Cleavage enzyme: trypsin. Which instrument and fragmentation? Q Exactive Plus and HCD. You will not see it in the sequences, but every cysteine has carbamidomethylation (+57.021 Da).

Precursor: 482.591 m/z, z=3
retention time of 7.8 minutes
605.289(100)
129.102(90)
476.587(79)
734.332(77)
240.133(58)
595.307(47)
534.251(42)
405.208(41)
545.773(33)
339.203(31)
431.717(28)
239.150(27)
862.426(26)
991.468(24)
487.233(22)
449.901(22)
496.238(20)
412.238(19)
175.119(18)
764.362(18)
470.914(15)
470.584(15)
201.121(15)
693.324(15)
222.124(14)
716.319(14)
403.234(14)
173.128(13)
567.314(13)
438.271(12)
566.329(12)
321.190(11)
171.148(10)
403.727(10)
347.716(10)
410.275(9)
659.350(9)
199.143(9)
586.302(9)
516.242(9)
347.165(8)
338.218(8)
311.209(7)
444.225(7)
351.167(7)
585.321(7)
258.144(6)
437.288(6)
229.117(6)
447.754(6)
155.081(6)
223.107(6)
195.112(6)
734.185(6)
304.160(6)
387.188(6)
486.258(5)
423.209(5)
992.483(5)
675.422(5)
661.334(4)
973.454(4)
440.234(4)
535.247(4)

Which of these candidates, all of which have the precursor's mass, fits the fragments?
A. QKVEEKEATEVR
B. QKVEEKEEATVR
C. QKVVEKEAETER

Answer: C
How many b and y ions does each candidate match? 5 for A, 4 for B and 13 for C.

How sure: 0.99
Peak annotations: 605.289 is y5, 476.587 is precursor-H2O+++, 734.332 is y6, 240.133 is b2-NH3, 595.307 is y10++, 534.251 is y4, 405.208 is y3, 545.773 is y9++, 339.203 is b3-NH3, 431.717 is y7++, 239.150 is b2-H2O, 862.426 is y7, 991.468 is y8, 487.233 is y8-H2O++, 496.238 is y8++, 412.238 is b7-H2O++, 175.119 is y1, 201.121 is internal VE-CO, 716.319 is y6-H2O, 567.314 is b5-NH3, 438.271 is b4-NH3, 566.329 is b5-H2O, 171.148 is internal VV-CO, 347.716 is b6-H2O++, 659.350 is y11++, 199.143 is internal VV, 586.302 is y10-H2O++, 516.242 is y4-H2O, 338.218 is b3-H2O, 258.144 is internal EK, 437.288 is b4-H2O, 229.117 is internal VE, 447.754 is b8-H2O++, 304.160 is y2, 387.188 is internal EKE, 486.258 is internal VEKE, 973.454 is y8-H2O